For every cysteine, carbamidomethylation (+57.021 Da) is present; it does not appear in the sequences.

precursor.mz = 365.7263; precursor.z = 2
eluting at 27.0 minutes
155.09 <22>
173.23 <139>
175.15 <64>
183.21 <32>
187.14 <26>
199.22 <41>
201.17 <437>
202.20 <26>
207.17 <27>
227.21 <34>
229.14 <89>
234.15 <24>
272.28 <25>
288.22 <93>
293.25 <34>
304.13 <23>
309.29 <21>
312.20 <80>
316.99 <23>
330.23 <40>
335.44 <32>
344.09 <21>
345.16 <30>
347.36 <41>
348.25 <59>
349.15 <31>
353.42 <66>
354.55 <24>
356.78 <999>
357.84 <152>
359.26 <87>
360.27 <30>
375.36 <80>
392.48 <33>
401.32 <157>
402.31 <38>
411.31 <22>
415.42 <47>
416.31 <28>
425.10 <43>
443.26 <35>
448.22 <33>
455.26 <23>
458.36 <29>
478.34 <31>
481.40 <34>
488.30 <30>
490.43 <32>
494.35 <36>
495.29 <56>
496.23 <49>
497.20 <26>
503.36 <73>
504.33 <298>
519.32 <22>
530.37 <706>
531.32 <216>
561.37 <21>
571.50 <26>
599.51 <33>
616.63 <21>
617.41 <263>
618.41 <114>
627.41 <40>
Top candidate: ISSKPAK
Estimated confidence: 0.80
Alternatives: nothing close
Fragment matches: [(356.78, "precursor-H2O++"), (530.37, "y5"), (201.17, "b2"), (617.41, "y6"), (531.32, "y5 13C"), (173.23, "a2"), (618.41, "y6 13C"), (288.22, "b3"), (495.29, "b5-H2O"), (443.26, "y4"), (183.21, "b2-H2O")]

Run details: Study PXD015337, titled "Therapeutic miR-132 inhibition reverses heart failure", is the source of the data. The sample analysed here came from Rattus norvegicus. The sample: material: neonatal rat cardiomyocytes, membrane protein fraction. Digestion was done with trypsin. The spectra were recorded on Orbitrap Fusion Lumos. Expect fragment mass errors of up to 0.5 m/z.